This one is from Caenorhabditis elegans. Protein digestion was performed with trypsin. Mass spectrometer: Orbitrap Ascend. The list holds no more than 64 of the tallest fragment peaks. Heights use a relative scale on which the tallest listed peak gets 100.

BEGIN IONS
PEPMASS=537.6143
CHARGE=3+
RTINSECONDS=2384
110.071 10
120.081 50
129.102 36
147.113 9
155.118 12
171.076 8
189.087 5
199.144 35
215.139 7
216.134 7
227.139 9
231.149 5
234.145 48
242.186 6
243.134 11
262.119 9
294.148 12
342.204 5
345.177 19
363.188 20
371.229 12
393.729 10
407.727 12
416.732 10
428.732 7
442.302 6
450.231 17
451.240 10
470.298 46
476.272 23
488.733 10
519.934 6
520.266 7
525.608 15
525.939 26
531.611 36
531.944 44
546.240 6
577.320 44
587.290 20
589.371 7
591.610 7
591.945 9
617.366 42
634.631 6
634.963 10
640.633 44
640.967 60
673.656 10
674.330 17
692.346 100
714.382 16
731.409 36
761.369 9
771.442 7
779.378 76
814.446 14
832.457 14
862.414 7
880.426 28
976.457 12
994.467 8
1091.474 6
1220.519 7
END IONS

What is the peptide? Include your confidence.
1) KLEVFNTSDTLESK, 99%

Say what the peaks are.
imm F: 120.08
y1-H2O: 129.10
y1: 147.11
internal TS-H2O: 171.08
internal TS: 189.09
internal TL: 215.14
y2-H2O: 216.13
b4-NH3(2+): 227.14
y2: 234.15
b2: 242.19
internal LE: 243.13
internal FN: 262.12
internal LEV: 342.20
y3-H2O: 345.18
y3: 363.19
b3: 371.23
b7-H2O(2+): 407.73
b7(2+): 416.73
a4: 442.30
b8-H2O(2+): 451.24
b4: 470.30
y4: 476.27
y9-H2O(2+): 488.73
prec-H2O(3+): 531.61
prec-NH3(3+): 531.94
y5: 577.32
a5: 589.37
b5: 617.37
y6-H2O: 674.33
y6: 692.35
b6-NH3: 714.38
b6: 731.41
y7-H2O: 761.37
y7: 779.38
b7-H2O: 814.45
b7: 832.46
y8-H2O: 862.41
y8: 880.43
y9-H2O: 976.46
y9: 994.47

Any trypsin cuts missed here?
1: after K1.

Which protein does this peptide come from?
Condensin complex subunit dpy-26 (dpy-26, G5EGE9), residues 484 to 497.

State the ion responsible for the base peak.
m/z 692.346 is labelled y6, which refers to the last 6 residues (DTLESK), charge 1+.